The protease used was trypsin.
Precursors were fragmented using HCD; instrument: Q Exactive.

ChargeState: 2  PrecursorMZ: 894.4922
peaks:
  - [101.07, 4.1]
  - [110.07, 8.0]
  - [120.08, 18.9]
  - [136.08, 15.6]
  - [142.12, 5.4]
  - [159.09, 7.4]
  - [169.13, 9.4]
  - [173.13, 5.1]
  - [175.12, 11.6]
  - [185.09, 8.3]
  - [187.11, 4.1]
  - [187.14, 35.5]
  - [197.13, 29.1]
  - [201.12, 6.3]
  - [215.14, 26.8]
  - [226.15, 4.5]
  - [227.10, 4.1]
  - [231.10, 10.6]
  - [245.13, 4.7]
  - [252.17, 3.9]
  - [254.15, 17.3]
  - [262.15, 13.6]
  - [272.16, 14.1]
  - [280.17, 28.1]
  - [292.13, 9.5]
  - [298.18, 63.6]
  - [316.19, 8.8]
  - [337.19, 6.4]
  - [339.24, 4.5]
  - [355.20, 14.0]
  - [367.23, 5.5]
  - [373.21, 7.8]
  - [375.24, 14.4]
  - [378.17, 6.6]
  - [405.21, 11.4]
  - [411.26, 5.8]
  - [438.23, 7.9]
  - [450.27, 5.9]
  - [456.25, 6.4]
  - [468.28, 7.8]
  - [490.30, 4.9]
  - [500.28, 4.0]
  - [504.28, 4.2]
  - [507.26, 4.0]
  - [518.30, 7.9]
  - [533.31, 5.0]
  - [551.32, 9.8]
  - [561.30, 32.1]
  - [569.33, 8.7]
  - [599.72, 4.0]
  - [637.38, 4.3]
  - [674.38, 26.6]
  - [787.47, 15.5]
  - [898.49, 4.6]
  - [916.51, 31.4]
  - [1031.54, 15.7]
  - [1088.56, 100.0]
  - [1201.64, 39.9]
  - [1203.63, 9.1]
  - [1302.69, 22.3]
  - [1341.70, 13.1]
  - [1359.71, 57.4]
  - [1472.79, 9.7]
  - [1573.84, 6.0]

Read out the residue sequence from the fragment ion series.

The precursor ion (m/z 894.4922, charge 2+) has a neutral mass of 1786.970 Da.

Series: y; read from: C-terminus; start: water plus a proton (19.018):
y1 175.12: +156.10 = R
y2 262.15: +87.03 = S
y3 375.24: +113.09 = L/I
y4 504.28: +129.04 = E
y5 561.30: +57.02 = G
y6 674.38: +113.08 = L/I
y7 787.47: +113.09 = L/I
y8 916.51: +129.04 = E
y9 1031.54: +115.03 = D
y10 1088.56: +57.02 = G
y11 1201.64: +113.08 = L/I
y12 1302.69: +101.05 = T
y13 1359.71: +57.02 = G
y14 1472.79: +113.08 = L/I
y15 1573.84: +101.05 = T
Remaining mass between the last y ion and MH+: 214.14 = a gap that may be L/I + T (this step gives no order)

b series, reading in from the N-terminus, initial value a proton (1.007):
b2 215.14: +214.13 = a gap that may be L/I + T (this step gives no order)
b3 316.19: +101.05 = T

The steps fix <214.13>TLGTLGDELLGELSR, where a mass stands for residues that they leave open. L is written for L/I.

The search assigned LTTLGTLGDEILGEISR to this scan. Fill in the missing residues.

Gap 214.13 -> LT (214.132)
Calculated mass 1786.968 Da; observed 1786.970 Da.

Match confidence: very strong, 99%
Interpreted peaks:
mz,ion
173.13,internal-IS-28
175.12,y1
187.14,a2
197.13,b2-18
201.12,internal-IS
215.14,b2
245.13,y2-17
254.15,internal-TLG-18
262.15,y2
272.16,internal-TLG
298.18,b3-18
316.19,b3
373.21,internal-TTLG
375.24,y3
411.26,b4-18
468.28,b5-18
504.28,y4
507.26,y9-18(2+)
561.30,y5
569.33,b6-18
674.38,y6
787.47,y7
898.49,y8-18
916.51,y8
1031.54,y9
1088.56,y10
1201.64,y11
1302.69,y12
1341.70,y13-18
1359.71,y13
1472.79,y14
1573.84,y15